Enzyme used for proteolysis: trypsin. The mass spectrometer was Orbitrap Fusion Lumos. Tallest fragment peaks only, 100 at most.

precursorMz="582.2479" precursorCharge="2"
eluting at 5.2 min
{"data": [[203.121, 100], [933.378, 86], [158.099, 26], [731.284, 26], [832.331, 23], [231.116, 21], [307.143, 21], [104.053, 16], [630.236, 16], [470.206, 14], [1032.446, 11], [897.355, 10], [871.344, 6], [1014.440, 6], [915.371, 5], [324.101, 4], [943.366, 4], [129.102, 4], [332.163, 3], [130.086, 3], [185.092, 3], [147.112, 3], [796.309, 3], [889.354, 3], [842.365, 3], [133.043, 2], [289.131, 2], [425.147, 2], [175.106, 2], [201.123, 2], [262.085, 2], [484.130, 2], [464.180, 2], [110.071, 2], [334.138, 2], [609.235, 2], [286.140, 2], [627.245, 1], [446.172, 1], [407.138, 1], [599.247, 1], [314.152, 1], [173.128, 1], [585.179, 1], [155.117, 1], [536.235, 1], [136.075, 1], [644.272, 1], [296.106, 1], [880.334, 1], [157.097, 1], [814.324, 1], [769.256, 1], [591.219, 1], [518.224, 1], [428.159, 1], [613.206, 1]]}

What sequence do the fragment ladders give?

The neutral mass of the precursor (m/z 582.2479, 2+) is 1162.481 Da.

Take water plus a proton (19.018) as the start and read the y series from the C-terminus:
y1 147.112: +128.094 = K
y2 307.143: +160.031 = C(+57.02)
y3 470.206: +163.063 = Y
y4 630.236: +160.030 = C(+57.02)
y5 731.284: +101.048 = T
y6 832.331: +101.047 = T
y7 933.378: +101.047 = T
y8 1032.446: +99.068 = V
Subtracting the last y ion from MH+: 131.04 = M

b ions read from the N-terminal end; the starting point is a proton (1.007):
b2 231.116: +230.109 = a mass that would fit E + T, or M + V
b3 332.163: +101.047 = T

Record: peptide MVTTTC(+57.02)YC(+57.02)K, matched; mass 1162.482 Da, calculated.

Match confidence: 99%
Assignments: 147.112: y1; 307.143: y2; 470.206: y3; 630.236: y4; 731.284: y5; 832.331: y6; 933.378: y7; 1032.446: y8; 231.116: b2; 332.163: b3; 129.102: y1-H2O; 130.086: y1-NH3; 289.131: y2-H2O; 613.206: y4-NH3; 814.324: y6-H2O; 915.371: y7-H2O; 1014.440: y8-H2O; 314.152: b3-H2O; 203.121: a2; 173.128: internal-VT-CO; 201.123: internal-VT; 262.085: internal-TC(+57.02); 296.106: internal-C(+57.02)Y-CO; 324.101: internal-C(+57.02)Y; 407.138: internal-TC(+57.02)Y-H2O; 425.147: internal-TC(+57.02)Y; 464.180: internal-TTTC(+57.02); 484.130: internal-C(+57.02)YC(+57.02); 585.179: internal-TC(+57.02)YC(+57.02); 104.053: imm. M; 133.043: imm. C(cam); 136.075: imm. Y